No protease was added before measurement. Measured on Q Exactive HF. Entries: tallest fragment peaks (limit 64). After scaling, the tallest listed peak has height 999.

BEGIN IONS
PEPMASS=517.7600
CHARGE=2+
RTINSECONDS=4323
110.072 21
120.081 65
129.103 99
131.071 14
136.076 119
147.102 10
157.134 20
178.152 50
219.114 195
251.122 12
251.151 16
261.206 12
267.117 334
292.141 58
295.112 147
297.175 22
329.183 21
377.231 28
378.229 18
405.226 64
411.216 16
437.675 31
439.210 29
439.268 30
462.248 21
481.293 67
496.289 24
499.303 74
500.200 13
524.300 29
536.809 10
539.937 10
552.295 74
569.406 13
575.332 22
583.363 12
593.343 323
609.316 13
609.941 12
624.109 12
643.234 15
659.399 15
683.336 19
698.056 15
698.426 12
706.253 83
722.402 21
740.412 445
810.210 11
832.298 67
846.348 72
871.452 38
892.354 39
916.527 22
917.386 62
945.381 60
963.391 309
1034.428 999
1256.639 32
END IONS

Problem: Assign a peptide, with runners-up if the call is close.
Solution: YMFPGHLGL (prob. 99%)

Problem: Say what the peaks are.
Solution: 110.072 H immonium, 120.081 F immonium, 136.076 Y immonium, 267.117 a2, 292.141 internal-PGH, 295.112 b2, 297.175 y6++, 405.226 internal-PGHL, 439.210 internal-FPGH, 439.268 y4, 462.248 internal-PGHLG, 496.289 y5, 593.343 y6, 740.412 y7, 871.452 y8

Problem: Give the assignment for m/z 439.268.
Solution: Peak at m/z 439.268, assigned y4: the last 4 residues (HLGL), charge 1+.

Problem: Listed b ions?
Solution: b2.

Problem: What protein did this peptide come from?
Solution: Putative protein MSS51 homolog, mitochondrial (MSS51, Q4VC12), residues 288 to 296.

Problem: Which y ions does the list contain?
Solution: y4, y5, y6, y7 and y8.